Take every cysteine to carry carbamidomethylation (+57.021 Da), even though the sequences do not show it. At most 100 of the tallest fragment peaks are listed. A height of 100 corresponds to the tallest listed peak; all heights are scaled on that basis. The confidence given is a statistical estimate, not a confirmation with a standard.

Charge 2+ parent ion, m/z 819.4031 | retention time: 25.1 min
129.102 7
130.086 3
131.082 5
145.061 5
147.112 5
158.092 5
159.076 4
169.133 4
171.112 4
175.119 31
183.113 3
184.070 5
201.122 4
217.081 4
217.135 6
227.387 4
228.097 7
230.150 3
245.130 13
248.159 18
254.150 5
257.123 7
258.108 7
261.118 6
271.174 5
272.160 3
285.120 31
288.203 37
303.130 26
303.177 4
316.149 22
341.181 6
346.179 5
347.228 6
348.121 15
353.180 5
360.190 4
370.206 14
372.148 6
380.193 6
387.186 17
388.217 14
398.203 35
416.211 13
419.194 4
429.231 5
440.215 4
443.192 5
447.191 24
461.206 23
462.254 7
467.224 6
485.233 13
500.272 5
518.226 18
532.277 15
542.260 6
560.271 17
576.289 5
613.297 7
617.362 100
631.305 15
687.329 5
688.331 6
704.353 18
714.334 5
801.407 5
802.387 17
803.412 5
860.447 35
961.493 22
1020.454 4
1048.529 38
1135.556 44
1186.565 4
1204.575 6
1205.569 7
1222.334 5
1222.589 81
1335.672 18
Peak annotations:
147.112: y1 +K
248.159: y2 +T
347.228: y3 +V
462.254: y4 +D
576.289: y5 +N
704.353: y6 +Q
803.412: y7 +V
860.447: y8 +G
961.493: y9 +T
1048.529: y10 +S
1135.556: y11 +S
1222.589: y12 +S
1335.672: y13 +L
145.061: b2 +GS
303.130: b4 +GT
416.211: b5 +L
129.102: y1-H2O
130.086: y1-NH3
230.150: y2-H2O
687.329: y6-NH3
1204.575: y12-H2O
1205.569: y12-NH3
184.070: b3-H2O
285.120: b4-H2O
398.203: b5-H2O
485.233: b6-H2O
388.217: a5
131.082: int(GT-CO)
159.076: int(GT)
183.113: int(LS-H2O)
201.122: int(LS)
254.150: int(GTL-H2O)
272.160: int(GTL)
316.149: int(DVT)
Leading candidate: GSGTLSSSTGVQNDVTK, firm, 99%
Mods: none | Mass error: +0.8 ppm | Explained intensity: 50% | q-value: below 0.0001 | Source protein: Sec-independent protein translocase protein TatA (tatA, Q1D854) | Taxon: Myxococcus xanthus | Measured neutral mass: 1636.792 Da | Residues the ladder does not order: G1-S2, G3-T4

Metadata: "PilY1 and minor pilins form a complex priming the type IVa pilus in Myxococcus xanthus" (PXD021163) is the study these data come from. Sample from Myxococcus xanthus DK 1622. Conditions of this sample: strain: DK1622 derivative. Proteins were digested with trypsin. Acquisition was done on Q Exactive.